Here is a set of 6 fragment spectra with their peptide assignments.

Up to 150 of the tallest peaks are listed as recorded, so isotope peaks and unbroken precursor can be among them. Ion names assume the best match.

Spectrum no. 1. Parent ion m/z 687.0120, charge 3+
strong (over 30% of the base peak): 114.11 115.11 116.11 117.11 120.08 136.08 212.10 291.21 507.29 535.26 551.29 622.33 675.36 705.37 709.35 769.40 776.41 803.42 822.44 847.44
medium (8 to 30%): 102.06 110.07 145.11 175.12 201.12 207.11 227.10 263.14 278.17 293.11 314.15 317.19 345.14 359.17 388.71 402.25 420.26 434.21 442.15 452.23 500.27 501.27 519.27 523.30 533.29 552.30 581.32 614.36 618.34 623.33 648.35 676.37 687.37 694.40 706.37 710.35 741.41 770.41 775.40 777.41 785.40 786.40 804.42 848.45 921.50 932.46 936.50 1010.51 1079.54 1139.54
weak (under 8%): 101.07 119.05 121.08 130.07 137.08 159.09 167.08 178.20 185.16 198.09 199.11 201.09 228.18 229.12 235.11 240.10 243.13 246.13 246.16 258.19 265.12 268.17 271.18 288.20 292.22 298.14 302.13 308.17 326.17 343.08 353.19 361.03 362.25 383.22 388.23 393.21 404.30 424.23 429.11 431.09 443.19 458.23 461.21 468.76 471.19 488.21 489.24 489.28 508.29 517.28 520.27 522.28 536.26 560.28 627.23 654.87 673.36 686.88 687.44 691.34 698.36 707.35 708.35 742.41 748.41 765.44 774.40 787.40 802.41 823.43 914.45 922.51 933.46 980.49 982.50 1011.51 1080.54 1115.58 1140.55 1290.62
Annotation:
mz,ion
101.07,immonium Q
102.06,immonium E
114.11,tag reporter
115.11,tag reporter
116.11,tag reporter
117.11,tag reporter
120.08,immonium F
121.08,immonium F 13C
136.08,immonium Y
137.08,immonium Y 13C
145.11,whole tag
175.12,y_1
271.18,y_2-17
288.20,y_2
308.17,b_1
359.17,FPN internal
434.21,b_3-18
452.23,b_3
458.23,y_8-17^2
488.21,PNFE internal
519.27,y_4
520.27,y_4 13C
523.30,a_4
533.29,b_4-18
551.29,b_4
552.30,b_4 13C
618.34,y_5
622.33,b_5
623.33,b_5 13C
675.36,y_6
676.37,y_6 13C
741.41,a_6
742.41,a_6 13C
769.40,b_6
770.41,b_6 13C
786.40,y_7-17
787.40,y_7-17 13C
803.42,y_7
804.42,y_7 13C
914.45,y_8-18
932.46,y_8
933.46,y_8 13C
980.49,b_8
1079.54,y_9
1080.54,y_9 13C
1290.62,y_11
Best hit: [iTRAQ4plex]-YGSVAFPNFEQGVAC[Carbamidomethyl]LR
Confidence: almost certain, 99%
Competing matches: n/a
Formula: C90[13C]3H139N24[15N]O26S; Bonds covered: 13 of 16; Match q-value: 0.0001; Protein: Alkyldihydroxyacetonephosphate synthase, peroxisomal (Agps, Q8C0I1); Precursor neutral mass: 2058.014 Da; Order not shown by the fragments: G2-S3, P7-N8, A14-C15

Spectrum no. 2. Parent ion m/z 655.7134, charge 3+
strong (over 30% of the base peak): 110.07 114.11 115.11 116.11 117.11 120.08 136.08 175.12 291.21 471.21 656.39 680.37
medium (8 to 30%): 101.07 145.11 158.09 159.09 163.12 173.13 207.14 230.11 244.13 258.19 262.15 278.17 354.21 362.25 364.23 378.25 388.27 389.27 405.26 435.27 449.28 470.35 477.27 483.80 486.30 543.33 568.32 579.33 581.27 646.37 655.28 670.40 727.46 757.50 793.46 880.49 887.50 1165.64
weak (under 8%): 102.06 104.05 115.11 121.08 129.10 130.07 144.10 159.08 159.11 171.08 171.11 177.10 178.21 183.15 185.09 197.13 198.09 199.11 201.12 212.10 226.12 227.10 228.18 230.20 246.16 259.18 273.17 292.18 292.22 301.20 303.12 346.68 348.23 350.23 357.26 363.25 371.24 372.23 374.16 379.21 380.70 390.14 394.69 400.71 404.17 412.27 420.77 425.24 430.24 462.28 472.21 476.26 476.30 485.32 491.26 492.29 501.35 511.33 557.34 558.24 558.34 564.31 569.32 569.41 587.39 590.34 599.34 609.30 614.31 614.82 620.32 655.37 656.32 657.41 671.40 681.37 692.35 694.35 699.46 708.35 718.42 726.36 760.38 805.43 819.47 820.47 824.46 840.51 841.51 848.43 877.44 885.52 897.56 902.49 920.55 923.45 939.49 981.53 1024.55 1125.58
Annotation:
mz,ion
102.06,immonium E
114.11,tag reporter
115.11,tag reporter
115.11,tag reporter
116.11,tag reporter
117.11,tag reporter
120.08,immonium F
121.08,immonium F 13C
145.11,whole tag
158.09,y_1-17
175.12,y_1
364.23,b_5^2
379.21,y_3
420.77,b_6^2
449.28,b_7^2
483.80,b_8-18^2
492.29,y_4
543.33,b_9^2
579.33,y_5
680.37,y_6
681.37,y_6 13C
699.46,a_5
727.46,b_5
793.46,y_7
880.49,y_8
887.50,b_16-17^2
897.56,b_7
981.53,y_9
1125.58,y_11
Best hit: [iTRAQ4plex]-RLIAELGSTSITSLGFR
Confidence: almost certain, 99%
Competing matches: n/a
Formula: C84[13C]3H149N24[15N]O26; Bonds covered: 11 of 16; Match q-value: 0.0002; Protein: Protein FAM3C (Fam3c, Q91VU0); Precursor neutral mass: 1964.118 Da; Order not shown by the fragments: R1-E5, G15-F16

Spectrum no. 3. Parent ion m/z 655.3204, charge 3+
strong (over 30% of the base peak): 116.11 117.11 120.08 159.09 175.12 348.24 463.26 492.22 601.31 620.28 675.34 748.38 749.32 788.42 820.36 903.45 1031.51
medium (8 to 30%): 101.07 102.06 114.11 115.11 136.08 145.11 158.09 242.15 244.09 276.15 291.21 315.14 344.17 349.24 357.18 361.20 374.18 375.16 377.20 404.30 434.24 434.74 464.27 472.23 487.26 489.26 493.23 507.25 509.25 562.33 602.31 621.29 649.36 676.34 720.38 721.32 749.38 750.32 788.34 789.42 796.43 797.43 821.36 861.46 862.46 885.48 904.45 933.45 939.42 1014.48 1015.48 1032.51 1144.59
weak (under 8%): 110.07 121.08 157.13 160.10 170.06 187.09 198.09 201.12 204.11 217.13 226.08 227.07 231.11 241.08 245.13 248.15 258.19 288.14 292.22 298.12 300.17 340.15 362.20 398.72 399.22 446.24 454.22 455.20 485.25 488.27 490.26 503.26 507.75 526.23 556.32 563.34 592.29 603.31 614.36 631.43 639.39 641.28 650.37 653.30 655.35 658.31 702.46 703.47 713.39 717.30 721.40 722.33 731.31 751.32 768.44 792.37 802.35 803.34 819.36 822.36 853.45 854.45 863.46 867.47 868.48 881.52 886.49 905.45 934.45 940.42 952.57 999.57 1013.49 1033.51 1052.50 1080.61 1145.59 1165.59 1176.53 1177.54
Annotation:
mz,ion
101.07,immonium Q
102.06,immonium E
114.11,tag reporter
115.11,tag reporter
116.11,tag reporter
117.11,tag reporter
145.11,whole tag
158.09,y_1-17
159.09,immonium W
160.10,immonium W 13C
175.12,y_1
242.15,IQ internal
244.09,DQ internal
248.15,a_1
276.15,b_1
300.17,LW internal
315.14,WQ internal
344.17,y_2-17
357.18,IQD internal
361.20,y_2
362.20,y_2 13C
377.20,b_2
472.23,y_3-17
489.26,y_3
490.26,y_3 13C
492.22,b_3
493.23,b_3 13C
507.25,y_7-18^2
507.75,y_7-18^2 13C
592.29,a_4
620.28,b_4
621.29,b_4 13C
658.31,y_4-17
675.34,y_4
676.34,y_4 13C
731.31,b_5-18
749.32,b_5
750.32,b_5 13C
788.42,y_5
789.42,y_5 13C
792.37,a_6
802.35,b_6-18
803.34,b_6-17
820.36,b_6
821.36,b_6 13C
822.36,b_6 13C2
903.45,y_6
904.45,y_6 13C
905.45,a_7
933.45,b_7
934.45,b_7 13C
1013.49,y_7-18
1014.48,y_7-17
1015.48,y_7-17 13C
1031.51,y_7
1032.51,y_7 13C
1033.51,y_7 13C2
1144.59,y_8
1145.59,y_8 13C
1176.53,b_9
1177.54,b_9 13C
Best hit: [iTRAQ4plex]-MTDQEAIQDLWQWR
Confidence: almost certain, 99%
Competing matches: n/a
Formula: C84[13C]3H130N23[15N]O26S; Bonds covered: 13 of 13; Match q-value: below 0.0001; Protein: Nucleophosmin (Npm1, Q61937); Precursor neutral mass: 1962.939 Da; Order not shown by the fragments: none

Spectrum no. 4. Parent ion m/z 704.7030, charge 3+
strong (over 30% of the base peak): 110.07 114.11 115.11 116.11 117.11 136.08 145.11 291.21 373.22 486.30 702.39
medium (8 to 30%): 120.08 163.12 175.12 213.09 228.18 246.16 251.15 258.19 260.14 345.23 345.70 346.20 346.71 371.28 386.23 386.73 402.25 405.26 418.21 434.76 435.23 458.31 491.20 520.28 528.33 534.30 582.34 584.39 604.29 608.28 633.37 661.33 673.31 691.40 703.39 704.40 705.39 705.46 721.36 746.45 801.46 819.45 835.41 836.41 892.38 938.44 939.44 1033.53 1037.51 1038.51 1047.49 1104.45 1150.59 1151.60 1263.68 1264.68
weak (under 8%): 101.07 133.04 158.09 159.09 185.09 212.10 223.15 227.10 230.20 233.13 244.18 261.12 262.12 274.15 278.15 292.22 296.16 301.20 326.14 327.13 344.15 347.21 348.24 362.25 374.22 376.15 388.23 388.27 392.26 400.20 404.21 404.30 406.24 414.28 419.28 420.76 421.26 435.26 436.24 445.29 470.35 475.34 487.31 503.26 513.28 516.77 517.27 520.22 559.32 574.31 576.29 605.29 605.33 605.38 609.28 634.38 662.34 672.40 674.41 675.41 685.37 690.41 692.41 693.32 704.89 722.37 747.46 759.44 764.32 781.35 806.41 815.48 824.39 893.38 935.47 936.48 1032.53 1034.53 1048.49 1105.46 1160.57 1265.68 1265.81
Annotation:
mz,ion
110.07,immonium H
114.11,tag reporter
115.11,tag reporter
116.11,tag reporter
117.11,tag reporter
120.08,immonium F
145.11,whole tag
291.21,y_1
292.22,y_1 13C
327.13,NPD internal
388.23,y_2-17
405.26,y_2
534.30,y_3
605.33,y_4
608.28,b_4
609.28,b_4 13C
702.39,y_5
703.39,y_5 13C
721.36,b_5
722.37,b_5 13C
815.48,y_6
835.41,b_6
836.41,b_6 13C
1047.49,b_8
1048.49,b_8 13C
1160.57,b_9
Best hit: [iTRAQ4plex]-SNFDLNPDLHLPAENK[iTRAQ4plex]
Confidence: almost certain, 99%
Competing matches: n/a
Formula: C88[13C]6H146N24[15N]2O29; Bonds covered: 11 of 15; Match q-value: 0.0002; Protein: Nardilysin (Nrdc, Q8BHG1); Precursor neutral mass: 2111.087 Da; Order not shown by the fragments: S1-D4, P7-D8

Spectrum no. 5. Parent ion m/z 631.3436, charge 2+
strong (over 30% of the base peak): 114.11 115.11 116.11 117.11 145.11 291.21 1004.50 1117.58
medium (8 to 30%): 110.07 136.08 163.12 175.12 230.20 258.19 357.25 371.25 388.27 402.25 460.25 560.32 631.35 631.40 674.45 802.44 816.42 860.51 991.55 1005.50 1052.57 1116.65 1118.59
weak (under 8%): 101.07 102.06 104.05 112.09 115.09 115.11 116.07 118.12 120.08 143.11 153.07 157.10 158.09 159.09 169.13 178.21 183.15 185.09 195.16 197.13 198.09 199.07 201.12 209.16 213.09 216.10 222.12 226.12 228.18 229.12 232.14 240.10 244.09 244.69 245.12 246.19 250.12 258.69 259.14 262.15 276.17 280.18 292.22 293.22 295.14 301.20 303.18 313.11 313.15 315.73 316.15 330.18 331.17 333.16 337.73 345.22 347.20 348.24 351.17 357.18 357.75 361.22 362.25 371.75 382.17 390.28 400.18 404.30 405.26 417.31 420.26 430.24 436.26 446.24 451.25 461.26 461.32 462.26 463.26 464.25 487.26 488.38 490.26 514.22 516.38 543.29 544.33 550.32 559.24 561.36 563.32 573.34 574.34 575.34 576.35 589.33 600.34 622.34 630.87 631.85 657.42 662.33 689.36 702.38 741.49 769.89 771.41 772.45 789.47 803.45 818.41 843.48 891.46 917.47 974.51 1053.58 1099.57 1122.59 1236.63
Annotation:
mz,ion
102.06,immonium E
112.09,immonium R-17
114.11,tag reporter
115.11,tag reporter
115.11,tag reporter
116.11,tag reporter
117.11,tag reporter
118.12,tag reporter 13C
145.11,whole tag
158.09,y_1-17
175.12,y_1
230.20,a_1
258.19,b_1
259.14,y_2-17
276.17,y_2
316.15,SDL internal
330.18,y_3-17
345.22,b_2
347.20,y_3
357.18,LEN internal
460.25,b_3
461.26,b_3 13C
462.26,b_3 13C2
463.26,b_3 13C3
543.29,y_5-17
560.32,y_5
573.34,b_4
574.34,b_4 13C
575.34,b_4 13C2
576.35,b_4 13C3
622.34,prec-18^2
631.35,prec^2
631.85,prec^2 13C
689.36,y_6
702.38,b_5
802.44,y_7
803.45,y_7 13C
816.42,b_6
917.47,y_8
1004.50,y_9
1005.50,y_9 13C
Best hit: [iTRAQ4plex]-ISDLENVATR
Confidence: almost certain, 99%
Competing matches: n/a
Formula: C50[13C]3H92N15[15N]O19; Bonds covered: 9 of 9; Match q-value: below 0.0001; Protein: Spectrin alpha chain, erythrocytic 1 (Spta1, P08032); Precursor neutral mass: 1260.673 Da; Order not shown by the fragments: none

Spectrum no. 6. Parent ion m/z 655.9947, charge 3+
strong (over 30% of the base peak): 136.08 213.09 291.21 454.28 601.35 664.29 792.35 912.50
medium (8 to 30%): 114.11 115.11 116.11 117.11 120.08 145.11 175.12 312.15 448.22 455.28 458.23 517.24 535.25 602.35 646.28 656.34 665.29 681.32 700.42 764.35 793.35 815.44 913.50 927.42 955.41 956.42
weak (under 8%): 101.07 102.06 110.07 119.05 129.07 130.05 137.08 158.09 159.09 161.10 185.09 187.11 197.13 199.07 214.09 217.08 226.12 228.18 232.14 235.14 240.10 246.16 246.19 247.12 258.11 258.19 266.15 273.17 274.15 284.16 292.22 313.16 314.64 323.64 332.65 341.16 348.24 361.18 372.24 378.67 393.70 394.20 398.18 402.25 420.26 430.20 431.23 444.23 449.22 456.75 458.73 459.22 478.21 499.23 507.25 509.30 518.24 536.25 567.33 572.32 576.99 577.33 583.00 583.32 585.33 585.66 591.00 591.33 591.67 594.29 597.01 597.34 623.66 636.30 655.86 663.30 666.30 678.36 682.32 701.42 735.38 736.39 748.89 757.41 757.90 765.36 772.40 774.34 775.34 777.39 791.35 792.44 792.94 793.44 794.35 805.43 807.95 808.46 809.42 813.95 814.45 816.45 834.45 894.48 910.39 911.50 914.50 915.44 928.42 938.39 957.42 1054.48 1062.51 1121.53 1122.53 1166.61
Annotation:
mz,ion
101.07,immonium Q
102.06,immonium E
114.11,tag reporter
115.11,tag reporter
116.11,tag reporter
117.11,tag reporter
120.08,immonium F
136.08,immonium Y
137.08,immonium Y 13C
145.11,whole tag
185.09,PD-28 internal
197.13,VP internal
199.07,SE-18 internal
213.09,PD internal
214.09,PD internal 13C
217.08,SE internal
240.10,EQ-18 internal
246.16,a_1
258.11,EQ internal
274.15,b_1
291.21,y_1
292.22,y_1 13C
312.15,VPD internal
313.16,VPD internal 13C
361.18,b_2
430.20,b_3-18
448.22,b_3
449.22,b_3 13C
454.28,y_2
455.28,y_2 13C
456.75,y_6^2
459.22,PDVF internal
507.25,a_4
517.24,b_4-18
518.24,b_4-18 13C
535.25,b_4
536.25,b_4 13C
601.35,y_3
602.35,y_3 13C
636.30,a_5
646.28,b_5-18
664.29,b_5
665.29,b_5 13C
666.30,b_5 13C2
700.42,y_4
701.42,y_4 13C
764.35,a_6
765.36,a_6 13C
774.34,b_6-18
792.35,b_6
793.35,b_6 13C
794.35,b_6 13C2
815.44,y_5
816.45,y_5 13C
894.48,y_6-18
912.50,y_6
913.50,y_6 13C
914.50,y_6 13C2
927.42,a_7
928.42,a_7 13C
938.39,b_7-17
955.41,b_7
956.42,b_7 13C
957.42,b_7 13C2
1054.48,b_8
Best hit: [iTRAQ4plex]-ESSSEQYVPDVFYK[iTRAQ4plex]
Confidence: almost certain, 99%
Competing matches: n/a
Formula: C84[13C]6H132N18[15N]2O29; Bonds covered: 13 of 13; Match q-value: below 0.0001; Protein: Nuclear protein localization protein 4 homolog (Nploc4, P60670); Precursor neutral mass: 1964.962 Da; Order not shown by the fragments: none

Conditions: Species of origin: Mus musculus. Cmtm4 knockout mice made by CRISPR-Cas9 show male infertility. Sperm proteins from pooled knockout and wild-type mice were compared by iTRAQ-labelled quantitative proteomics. Sample conditions: material: sperm; itraq mix: Cmtm4 knockout and wild type. Protease used: trypsin. The peptides were measured on Q Exactive.